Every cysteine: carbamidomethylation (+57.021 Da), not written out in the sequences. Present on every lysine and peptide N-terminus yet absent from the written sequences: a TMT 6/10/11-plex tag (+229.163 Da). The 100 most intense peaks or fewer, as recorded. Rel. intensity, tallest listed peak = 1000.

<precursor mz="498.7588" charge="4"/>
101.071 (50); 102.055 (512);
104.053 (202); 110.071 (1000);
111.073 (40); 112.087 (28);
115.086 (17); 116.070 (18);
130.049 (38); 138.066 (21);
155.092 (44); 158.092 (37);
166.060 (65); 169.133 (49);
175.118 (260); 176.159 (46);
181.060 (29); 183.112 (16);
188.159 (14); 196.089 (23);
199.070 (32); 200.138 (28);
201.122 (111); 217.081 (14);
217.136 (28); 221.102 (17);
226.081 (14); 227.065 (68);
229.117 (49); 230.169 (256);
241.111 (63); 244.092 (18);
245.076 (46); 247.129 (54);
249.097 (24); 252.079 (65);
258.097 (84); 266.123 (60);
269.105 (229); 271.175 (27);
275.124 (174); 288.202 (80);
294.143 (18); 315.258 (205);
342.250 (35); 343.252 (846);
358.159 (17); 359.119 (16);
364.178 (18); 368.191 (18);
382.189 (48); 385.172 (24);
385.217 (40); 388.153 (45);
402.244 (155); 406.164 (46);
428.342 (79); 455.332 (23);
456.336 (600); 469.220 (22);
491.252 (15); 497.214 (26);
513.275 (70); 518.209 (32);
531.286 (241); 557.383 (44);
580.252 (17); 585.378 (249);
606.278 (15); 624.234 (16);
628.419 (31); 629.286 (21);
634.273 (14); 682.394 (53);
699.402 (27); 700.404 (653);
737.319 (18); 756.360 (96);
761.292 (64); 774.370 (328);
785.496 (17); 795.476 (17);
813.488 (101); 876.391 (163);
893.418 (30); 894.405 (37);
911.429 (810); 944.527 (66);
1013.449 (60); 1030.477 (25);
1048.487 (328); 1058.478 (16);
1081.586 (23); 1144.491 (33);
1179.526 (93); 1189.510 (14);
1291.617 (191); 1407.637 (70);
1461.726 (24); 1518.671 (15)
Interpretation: LLEDLMHHQDENIR (confident)
Modifications: only the fixed ones; Chemical formula: C82[13C]4H139N24[15N]O27S; Calculated monoisotopic mass: 1991.0097 Da; Mass error: -1.8 ppm; Explained intensity: 85%; Bond coverage: 12 of 13; Protein: Uncharacterized protein (NEMVEDRAFT_v1g238452, A7RI49); Location: 556-569; Order not fixed by the main ion series: Q9-D10
Peaks accounted for:
| m/z | ion |
|---|---|
| 101.071 | immonium Q |
| 102.055 | immonium E |
| 104.053 | immonium M |
| 110.071 | immonium H |
| 111.073 | immonium H iso1 |
| 112.087 | immonium R-NH3 |
| 158.092 | y1-NH3+ |
| 175.118 | y1+ |
| 201.122 | DL-CO internal |
| 217.081 | ED-CO internal |
| 227.065 | ED-H2O internal |
| 229.117 | DL internal |
| 230.169 | intact tag |
| 241.111 | MH-CO internal |
| 244.092 | QD internal |
| 245.076 | ED internal |
| 247.129 | HH-CO internal |
| 266.123 | HQ internal |
| 269.105 | MH internal |
| 271.175 | y2-NH3+ |
| 275.124 | HH internal |
| 288.202 | y2+ |
| 315.258 | a1+ |
| 343.252 | b1+ |
| 358.159 | LED internal |
| 359.119 | DEN internal |
| 382.189 | LMH internal |
| 385.217 | y3-NH3+ |
| 402.244 | y3+ |
| 406.164 | MHH internal |
| 428.342 | a2+ |
| 456.336 | b2+ |
| 497.214 | DLMH internal |
| 513.275 | y4-H2O+ |
| 518.209 | HHQD internal |
| 531.286 | y4+ |
| 557.383 | a3+ |
| 585.378 | b3+ |
| 629.286 | y5-NH3+ |
| 682.394 | b4-H2O+ |
| 700.404 | b4+ |
| 756.360 | y6-H2O+ |
| 774.370 | y6+ |
| 785.496 | a5+ |
| 795.476 | b5-H2O+ |
| 813.488 | b5+ |
| 893.418 | y7-H2O+ |
| 894.405 | y7-NH3+ |
| 911.429 | y7+ |
| 944.527 | b6+ |
| 1030.477 | y8-H2O+ |
| 1048.487 | y8+ |
| 1081.586 | b7+ |
| 1179.526 | y9+ |
| 1407.637 | y11+ |
| 1461.726 | b10+ |
| 1518.671 | y12-H2O+ |

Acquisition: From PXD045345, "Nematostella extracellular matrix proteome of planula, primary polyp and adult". In terms of species, the sample is from Nematostella vectensis. Recorded for this sample: material: decellularized mesoglea (extracellular matrix). The proteins had been digested by trypsin. Source instrument: Q Exactive.